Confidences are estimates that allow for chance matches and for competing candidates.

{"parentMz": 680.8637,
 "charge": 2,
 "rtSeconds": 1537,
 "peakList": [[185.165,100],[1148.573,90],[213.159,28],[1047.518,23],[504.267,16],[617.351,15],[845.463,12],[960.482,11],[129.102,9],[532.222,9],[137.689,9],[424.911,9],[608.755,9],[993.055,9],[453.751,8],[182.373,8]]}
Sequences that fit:
#1 VITSDEVLDLEK [very strong, 99%]
Elemental formula: C59H101N13O23
Calculated mass: 1359.7133 Da
Error: -0.4 ppm
Intensity explained: 84%
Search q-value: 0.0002
Protein: Dihydrolipoyl dehydrogenase (lpdA, A0A4P9CBA1)
Location: 157-168
Organism: Eubacterium maltosivorans
Stretches of unproven order: V1-I2, E6-V7, D9-K12
Assigned peaks:
ion	m/z
y(1)-18	129.10
a(2)	185.17
b(2)	213.16
y(4)	504.27
y(5)	617.35
y(7)	845.46
y(8)	960.48
y(9)	1047.52
y(10)	1148.57

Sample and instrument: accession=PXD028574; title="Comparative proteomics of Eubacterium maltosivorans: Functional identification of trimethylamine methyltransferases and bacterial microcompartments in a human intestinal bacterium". Origin (species): Eubacterium maltosivorans. enzyme=trypsin. Acquisition details: instrument Orbitrap Exploris 480, fragmentation HCD.